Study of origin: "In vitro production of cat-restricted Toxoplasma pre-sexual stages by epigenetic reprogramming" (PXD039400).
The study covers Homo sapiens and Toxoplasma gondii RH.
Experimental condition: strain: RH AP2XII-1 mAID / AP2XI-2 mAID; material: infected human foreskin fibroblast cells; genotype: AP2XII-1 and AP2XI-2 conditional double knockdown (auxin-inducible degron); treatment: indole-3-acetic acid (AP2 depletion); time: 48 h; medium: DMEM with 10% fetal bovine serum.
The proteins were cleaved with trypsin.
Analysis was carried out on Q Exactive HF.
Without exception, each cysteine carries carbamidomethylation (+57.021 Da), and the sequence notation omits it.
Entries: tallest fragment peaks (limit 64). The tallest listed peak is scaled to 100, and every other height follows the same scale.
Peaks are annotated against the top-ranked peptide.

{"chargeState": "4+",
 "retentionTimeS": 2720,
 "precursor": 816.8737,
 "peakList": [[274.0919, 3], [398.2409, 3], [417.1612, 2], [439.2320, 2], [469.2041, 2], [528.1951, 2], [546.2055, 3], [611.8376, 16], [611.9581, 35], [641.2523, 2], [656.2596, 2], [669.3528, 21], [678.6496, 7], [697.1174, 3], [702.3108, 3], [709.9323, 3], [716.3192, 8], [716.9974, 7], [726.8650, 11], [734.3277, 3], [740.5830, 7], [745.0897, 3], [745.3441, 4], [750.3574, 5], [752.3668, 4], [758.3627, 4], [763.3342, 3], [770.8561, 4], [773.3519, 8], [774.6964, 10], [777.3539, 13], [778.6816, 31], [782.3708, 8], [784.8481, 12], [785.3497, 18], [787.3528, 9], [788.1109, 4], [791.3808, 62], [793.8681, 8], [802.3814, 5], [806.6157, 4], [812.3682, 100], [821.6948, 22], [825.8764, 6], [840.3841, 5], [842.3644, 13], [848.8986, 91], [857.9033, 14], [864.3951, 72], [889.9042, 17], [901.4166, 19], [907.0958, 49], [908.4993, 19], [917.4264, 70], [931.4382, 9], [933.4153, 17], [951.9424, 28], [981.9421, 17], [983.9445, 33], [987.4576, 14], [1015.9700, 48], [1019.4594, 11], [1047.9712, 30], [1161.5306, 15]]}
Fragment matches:
- y10, 908.4993
- y13 2+ +ASR, 611.8376
- y14 2+ +D, 669.3528
- y15 2+ +D, 726.8650
- y16 2+ +E, 791.3808
- y17 2+ +D, 848.8986
- y18 2+ +H, 917.4264
- y18 3+, 611.9581
- y19 2+ +E, 981.9421
- y20 3+ +A, 678.6496
- y23 3+ +GEN, 778.6816
- y24 3+ +E, 821.6948
- y25 3+ +K, 864.3951
- y26 3+ +K, 907.0958
- y28 4+ +EE, 745.0897
- y29 4+ +E, 777.3539
- b4, 417.1612
- b5 +E, 546.2055
- b8 +KKE, 931.4382
- b13 2+, 716.3192
- b14 2+ +H, 784.8481
- b15 2+ +D, 842.3644
- y4-NH3, 439.2320
- y16-H2O 2+, 782.3708
- y17-NH3 2+, 840.3841
- b5-H2O, 528.1951
- parent-H2O 4+, 812.3682
- y28 4+ isotope, 745.3441
- b14 2+ isotope, 785.3497
Hits:
1) TGEEEKKEGENAEHDEDDASRPAGGVAPPSR (very likely, 90%)
Modifications: none | Formula: C131H206N42O56 | Share of listed intensity explained: 67% | Cleavages seen: 16 of 30 | Measured neutral mass: 3263.466 Da